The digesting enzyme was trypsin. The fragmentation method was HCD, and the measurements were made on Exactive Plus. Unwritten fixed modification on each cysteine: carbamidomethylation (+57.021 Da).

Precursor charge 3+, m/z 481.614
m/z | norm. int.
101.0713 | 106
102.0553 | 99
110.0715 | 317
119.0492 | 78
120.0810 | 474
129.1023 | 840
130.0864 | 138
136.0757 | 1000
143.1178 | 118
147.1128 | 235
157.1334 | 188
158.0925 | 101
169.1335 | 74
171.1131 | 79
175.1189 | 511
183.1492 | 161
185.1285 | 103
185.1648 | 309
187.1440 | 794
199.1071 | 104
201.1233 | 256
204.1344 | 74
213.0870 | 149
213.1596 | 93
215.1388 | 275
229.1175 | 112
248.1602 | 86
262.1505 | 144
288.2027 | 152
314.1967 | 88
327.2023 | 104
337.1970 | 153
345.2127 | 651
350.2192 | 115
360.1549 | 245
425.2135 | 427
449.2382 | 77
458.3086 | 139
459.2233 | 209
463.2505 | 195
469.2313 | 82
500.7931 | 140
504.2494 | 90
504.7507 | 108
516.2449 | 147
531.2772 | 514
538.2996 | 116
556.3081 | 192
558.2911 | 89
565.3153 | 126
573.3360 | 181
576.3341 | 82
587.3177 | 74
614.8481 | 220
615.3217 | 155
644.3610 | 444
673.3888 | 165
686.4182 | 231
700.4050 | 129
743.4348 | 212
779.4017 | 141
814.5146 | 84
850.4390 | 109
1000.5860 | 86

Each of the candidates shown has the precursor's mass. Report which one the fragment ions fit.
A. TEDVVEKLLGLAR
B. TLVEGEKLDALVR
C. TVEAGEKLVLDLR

The answer is B. The counts of b and y ions that match are 1 for A, 10 for B and 3 for C.

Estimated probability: 99%
Ion assignments:
102.0553 → immonium E
158.0925 → y1-NH3
175.1189 → y1
187.1440 → a2
215.1388 → b2
458.3086 → y4
500.7931 → y9++
556.3081 → y5-NH3
565.3153 → y10++
573.3360 → y5
614.8481 → y11++
686.4182 → y6
814.5146 → y7
1000.5860 → y9
Another precursor seems to contribute: IKPDFVVIGEPTK, charge 3, m/z 481.61; its peaks: y1 147.1128, y2 248.1602, y3 345.2127, y5 531.2772, y6 644.3610, b6 700.4050, y7 743.4348